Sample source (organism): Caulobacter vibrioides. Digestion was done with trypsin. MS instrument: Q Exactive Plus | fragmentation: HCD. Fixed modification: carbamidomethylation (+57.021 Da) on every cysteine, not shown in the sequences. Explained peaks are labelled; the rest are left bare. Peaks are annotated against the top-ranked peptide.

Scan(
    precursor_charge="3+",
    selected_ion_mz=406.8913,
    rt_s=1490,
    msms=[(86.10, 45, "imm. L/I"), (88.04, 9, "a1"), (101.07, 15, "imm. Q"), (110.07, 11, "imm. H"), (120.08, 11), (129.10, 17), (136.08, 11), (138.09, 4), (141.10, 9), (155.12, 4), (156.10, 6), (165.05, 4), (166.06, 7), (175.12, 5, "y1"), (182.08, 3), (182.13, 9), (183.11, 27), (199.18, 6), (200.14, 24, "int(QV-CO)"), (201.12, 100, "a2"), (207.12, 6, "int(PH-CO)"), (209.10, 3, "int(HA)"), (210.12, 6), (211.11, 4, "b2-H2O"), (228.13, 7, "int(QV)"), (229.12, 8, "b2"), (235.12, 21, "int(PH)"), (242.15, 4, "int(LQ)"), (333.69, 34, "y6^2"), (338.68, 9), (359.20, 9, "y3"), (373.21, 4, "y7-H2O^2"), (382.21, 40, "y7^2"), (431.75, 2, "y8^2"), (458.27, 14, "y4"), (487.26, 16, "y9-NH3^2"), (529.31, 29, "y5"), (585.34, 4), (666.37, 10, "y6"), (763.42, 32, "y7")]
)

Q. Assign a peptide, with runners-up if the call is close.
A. DLQVPHAVSPR (confidence 0.99)